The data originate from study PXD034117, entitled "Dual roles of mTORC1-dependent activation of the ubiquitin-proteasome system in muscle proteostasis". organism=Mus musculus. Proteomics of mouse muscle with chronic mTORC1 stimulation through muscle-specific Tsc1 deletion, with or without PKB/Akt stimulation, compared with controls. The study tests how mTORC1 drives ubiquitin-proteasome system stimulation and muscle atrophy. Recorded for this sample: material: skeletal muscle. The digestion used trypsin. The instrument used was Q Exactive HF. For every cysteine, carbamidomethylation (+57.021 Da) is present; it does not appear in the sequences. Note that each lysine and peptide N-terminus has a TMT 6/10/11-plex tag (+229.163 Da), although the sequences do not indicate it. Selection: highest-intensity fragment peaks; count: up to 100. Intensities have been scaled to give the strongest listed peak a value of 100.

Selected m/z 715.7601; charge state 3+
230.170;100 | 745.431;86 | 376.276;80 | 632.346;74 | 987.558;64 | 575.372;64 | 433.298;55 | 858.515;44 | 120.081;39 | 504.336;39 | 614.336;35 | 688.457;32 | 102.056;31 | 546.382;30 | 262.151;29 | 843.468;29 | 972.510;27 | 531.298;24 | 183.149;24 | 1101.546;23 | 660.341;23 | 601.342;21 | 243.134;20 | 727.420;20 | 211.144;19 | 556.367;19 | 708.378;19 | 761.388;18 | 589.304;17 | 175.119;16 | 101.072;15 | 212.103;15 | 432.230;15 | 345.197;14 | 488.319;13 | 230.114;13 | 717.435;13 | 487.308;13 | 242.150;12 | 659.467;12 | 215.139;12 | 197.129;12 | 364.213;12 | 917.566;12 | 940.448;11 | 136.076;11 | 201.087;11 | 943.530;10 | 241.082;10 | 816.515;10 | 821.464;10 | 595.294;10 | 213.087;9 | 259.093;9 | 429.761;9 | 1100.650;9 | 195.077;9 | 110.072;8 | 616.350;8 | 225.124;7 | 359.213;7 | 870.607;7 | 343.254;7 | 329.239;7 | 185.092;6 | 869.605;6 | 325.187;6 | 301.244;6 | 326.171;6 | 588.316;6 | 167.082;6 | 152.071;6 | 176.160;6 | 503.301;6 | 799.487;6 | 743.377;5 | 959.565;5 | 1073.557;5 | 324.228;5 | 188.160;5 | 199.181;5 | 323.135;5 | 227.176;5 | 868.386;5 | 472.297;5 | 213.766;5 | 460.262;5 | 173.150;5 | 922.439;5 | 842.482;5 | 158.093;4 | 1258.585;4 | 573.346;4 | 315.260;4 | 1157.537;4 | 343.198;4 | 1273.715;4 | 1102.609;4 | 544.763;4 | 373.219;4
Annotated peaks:
- Q immonium, 101.072
- E immonium, 102.056
- intact tag, 230.170
- internal LQT-H2O, 325.187
- internal LQT, 343.198
- b_1+, 345.197
- y_1+, 376.276
- b_2+, 432.230
- y_2-NH3+, 487.308
- a_3+, 503.301
- y_2+, 504.336
- b_3+, 531.298
- y_3+, 575.372
- b_4-H2O+, 614.336
- b_4+, 632.346
- y_4+, 688.457
- a_5+, 717.435
- b_5-H2O+, 727.420
- b_5+, 745.431
- y_5-NH3+, 799.487
- y_5+, 816.515
- b_6+, 858.515
- y_6+, 917.566
- a_7+, 959.565
- b_7+, 987.558
- b_8+, 1100.650
Best hit: DSVTILELQTQLAQK, 0.99
Modified residues: only the fixed ones
Molecular formula: C89[13C]8H167N21[15N]2O30
Calculated mass: 2144.2458 Da
Precursor mass error: +5.9 ppm
Share of listed intensity explained: 49%
Bonds covered: 14 of 14
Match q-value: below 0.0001
Source protein: Golgin subfamily A member 4 (Golga4, Q91VW5)
Protein positions: 2111-2125
Taxon: Mus musculus
Probable second peptide in the scan: VTGEVLDILSR (2+, m/z 715.93): y_1+ 175.119, y_2+ 262.151, y_4+ 488.319, b_4+ 616.350, b_7+ 943.530, y_10+ 1102.609